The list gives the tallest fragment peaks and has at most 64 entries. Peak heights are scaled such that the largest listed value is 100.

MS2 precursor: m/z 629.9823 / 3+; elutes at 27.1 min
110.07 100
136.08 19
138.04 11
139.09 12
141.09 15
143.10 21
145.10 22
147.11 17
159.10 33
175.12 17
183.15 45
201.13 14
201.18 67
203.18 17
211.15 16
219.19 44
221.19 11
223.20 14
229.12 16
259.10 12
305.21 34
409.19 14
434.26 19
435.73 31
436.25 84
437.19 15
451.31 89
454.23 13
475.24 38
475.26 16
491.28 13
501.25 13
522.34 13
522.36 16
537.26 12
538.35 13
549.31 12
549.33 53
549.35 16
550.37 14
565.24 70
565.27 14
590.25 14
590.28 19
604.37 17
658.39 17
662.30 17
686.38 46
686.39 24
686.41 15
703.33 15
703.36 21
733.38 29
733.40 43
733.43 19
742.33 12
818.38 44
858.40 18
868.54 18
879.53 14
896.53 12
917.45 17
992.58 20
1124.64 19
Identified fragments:
110.07 → imm. H
175.12 → y1
437.19 → b4
475.24 → y3
537.26 → a5
565.24 → b5
590.28 → y4
662.30 → b6
703.36 → y5
742.33 → b7-NH3
818.38 → y6
917.45 → y7
Putative IDs:
#1 NANHQPPVLVDLDWNR (0.99)
Modifications: none; Chemical formula: C83H126N26O25; Mass error: -7.2 ppm; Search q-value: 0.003; Observed mass: 1886.925 Da

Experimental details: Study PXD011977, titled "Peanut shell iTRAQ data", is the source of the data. Taxonomy: Arachis hypogaea. Sample details: run type: fraction series; material: shell; extract: high-pH reversed-phase peptide fraction; itraq channels: mixed treatment conditions. Peptides were generated by digestion with trypsin. Acquisition instrument: TripleTOF 5600.